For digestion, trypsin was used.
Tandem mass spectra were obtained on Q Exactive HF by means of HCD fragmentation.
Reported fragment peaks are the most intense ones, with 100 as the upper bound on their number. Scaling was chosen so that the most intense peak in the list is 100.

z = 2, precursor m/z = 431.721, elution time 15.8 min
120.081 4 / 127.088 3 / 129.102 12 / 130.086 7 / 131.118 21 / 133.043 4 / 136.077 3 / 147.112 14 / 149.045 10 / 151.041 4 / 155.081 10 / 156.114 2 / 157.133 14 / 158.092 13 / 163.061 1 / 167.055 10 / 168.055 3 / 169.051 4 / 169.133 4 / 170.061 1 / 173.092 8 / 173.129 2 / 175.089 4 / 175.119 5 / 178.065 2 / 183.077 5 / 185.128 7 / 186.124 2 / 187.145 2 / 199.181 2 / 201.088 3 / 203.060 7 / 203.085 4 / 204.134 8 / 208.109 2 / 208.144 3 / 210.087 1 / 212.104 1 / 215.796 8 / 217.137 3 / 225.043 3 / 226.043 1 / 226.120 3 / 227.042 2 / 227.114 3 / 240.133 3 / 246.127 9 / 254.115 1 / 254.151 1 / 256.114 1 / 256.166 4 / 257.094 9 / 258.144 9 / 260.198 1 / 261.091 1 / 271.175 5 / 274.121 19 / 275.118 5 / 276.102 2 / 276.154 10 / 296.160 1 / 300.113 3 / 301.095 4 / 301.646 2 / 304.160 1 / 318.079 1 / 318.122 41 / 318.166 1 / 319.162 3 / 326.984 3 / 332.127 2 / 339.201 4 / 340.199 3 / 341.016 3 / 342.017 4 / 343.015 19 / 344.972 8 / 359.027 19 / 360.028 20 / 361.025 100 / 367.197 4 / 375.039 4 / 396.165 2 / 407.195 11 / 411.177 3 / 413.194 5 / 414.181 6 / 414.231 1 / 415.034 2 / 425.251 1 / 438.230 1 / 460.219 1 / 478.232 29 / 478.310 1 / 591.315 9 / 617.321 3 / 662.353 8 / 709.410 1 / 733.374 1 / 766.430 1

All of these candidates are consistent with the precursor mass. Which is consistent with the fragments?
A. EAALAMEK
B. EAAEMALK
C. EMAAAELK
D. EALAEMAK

EAALAMEK, option A.

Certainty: 0.99
Fragment assignments:
ion	m/z
y1	147.112
y2	276.154
y3	407.195
y4	478.232
y5	591.315
y5 2+	296.160
y6	662.353
y7 2+	367.197
b2	201.088
y1-H2O	129.102
y1-NH3	130.086
y2-H2O	258.144
y4-H2O	460.219
b2-H2O	183.077
b3-H2O	254.115
b5-H2O	438.230
a2	173.092